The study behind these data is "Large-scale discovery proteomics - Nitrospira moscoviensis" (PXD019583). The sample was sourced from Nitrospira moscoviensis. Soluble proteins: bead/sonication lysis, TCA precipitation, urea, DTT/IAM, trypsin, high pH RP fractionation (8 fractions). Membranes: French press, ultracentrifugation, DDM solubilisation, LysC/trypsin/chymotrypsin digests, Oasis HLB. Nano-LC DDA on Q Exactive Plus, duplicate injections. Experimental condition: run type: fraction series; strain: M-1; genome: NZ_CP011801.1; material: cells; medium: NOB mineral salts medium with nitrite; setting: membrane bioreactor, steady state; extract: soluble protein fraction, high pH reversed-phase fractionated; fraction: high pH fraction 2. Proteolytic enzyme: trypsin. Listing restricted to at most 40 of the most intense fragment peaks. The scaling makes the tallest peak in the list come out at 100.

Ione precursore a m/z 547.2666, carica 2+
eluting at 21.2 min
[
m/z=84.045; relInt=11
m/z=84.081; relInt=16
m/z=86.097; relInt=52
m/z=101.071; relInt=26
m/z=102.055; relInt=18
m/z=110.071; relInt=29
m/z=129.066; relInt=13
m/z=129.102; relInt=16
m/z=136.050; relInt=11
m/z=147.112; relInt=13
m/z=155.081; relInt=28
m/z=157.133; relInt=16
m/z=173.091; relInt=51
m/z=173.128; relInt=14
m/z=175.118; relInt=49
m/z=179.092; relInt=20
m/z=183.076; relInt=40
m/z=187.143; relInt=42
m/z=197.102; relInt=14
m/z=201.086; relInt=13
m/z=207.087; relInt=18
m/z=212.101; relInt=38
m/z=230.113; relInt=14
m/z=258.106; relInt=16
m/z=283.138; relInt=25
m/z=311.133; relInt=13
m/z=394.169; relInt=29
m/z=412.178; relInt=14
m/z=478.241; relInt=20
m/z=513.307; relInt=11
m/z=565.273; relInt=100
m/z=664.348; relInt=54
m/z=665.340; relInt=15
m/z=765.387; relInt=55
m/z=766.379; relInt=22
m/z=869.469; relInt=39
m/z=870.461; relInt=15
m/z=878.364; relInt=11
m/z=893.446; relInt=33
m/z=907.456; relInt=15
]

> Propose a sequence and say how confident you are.
EAGATVSATMR
Reliability: 0.99

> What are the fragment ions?
565.273: y5 | 765.387: y7 | 173.091: a2 | 175.118: y1 | 183.076: b2-H2O | 893.446: y9 | 101.071: internal-AG-CO | 283.138: y5²⁺ | 478.241: y4 | 102.055: a1 | 258.106: b3 | 230.113: a3 | 412.178: b5-H2O | 201.086: b2 | 129.066: internal-AG | 311.133: b4-H2O | 84.045: imm(E-H2O)

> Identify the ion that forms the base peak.
m/z 565.273: y5, the last 5 residues (SATMR), charge 1+.

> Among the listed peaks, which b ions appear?
b2 and b3.